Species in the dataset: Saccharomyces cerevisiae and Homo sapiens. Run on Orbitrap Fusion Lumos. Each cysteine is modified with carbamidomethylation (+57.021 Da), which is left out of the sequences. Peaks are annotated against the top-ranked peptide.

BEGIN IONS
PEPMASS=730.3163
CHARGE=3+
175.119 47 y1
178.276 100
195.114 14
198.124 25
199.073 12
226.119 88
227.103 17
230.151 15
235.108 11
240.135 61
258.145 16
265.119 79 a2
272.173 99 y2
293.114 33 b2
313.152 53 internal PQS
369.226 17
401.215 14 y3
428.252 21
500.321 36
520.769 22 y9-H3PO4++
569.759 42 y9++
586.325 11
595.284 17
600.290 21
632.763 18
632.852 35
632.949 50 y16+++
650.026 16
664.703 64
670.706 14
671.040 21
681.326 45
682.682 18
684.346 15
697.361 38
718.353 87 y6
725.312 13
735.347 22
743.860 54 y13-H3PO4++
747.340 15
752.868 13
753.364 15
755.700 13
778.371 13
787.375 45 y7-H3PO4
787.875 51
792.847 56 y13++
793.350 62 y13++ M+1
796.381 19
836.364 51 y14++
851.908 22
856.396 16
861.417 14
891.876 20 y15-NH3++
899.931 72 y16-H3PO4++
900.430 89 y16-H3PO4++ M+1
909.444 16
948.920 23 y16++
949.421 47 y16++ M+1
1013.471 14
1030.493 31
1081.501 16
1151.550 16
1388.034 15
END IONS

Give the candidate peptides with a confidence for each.
YEPQSPGYEPRS(+79.97)PGYEPR (0.99)